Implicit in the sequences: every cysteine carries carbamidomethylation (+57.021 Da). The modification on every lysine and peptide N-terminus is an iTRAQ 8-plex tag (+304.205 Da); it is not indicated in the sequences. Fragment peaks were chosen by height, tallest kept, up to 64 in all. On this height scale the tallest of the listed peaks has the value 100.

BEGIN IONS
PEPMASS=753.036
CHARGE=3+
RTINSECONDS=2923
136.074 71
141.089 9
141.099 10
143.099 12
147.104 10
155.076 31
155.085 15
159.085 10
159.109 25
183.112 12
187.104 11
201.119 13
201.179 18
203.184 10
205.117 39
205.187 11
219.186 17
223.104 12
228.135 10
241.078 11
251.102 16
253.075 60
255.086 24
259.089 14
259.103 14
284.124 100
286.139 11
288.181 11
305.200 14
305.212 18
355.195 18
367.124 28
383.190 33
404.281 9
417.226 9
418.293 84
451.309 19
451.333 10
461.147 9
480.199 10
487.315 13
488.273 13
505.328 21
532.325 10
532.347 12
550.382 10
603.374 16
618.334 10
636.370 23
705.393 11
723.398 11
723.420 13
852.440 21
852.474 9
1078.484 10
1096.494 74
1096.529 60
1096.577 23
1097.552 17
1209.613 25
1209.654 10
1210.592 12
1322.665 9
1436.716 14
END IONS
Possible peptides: {"ISMSEEDLLNAPGEVYSV": "very high"}
Mods: only the fixed ones
Calculated monoisotopic mass: 2256.1138 Da
Cleavages seen: 10 of 17
Order not fixed by the main ion series: E6-D7, A11-Y16, S17-V18
Labelled peaks: y2 = 205.117, b1 = 418.293, b2 = 505.328, b3 = 636.370, b4 = 723.398, b5 = 852.440, b7 = 1096.529, b8 = 1209.613, b9 = 1322.665, b10 = 1436.716, y2-H2O = 187.104, b2-H2O = 487.315, b4-H2O = 705.393, b7-H2O = 1078.484, int(PGE) = 284.124, int(GEV) = 286.139, int(PGEV) = 383.190, int(SEED) = 461.147, Y immonium = 136.074, intact tag = 305.212

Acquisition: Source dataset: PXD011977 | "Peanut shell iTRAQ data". Organism: Arachis hypogaea. Conditions of this sample: run type: fraction series; material: shell; extract: high-pH reversed-phase peptide fraction; itraq channels: mixed treatment conditions. Cleaved with trypsin. Source instrument: TripleTOF 5600.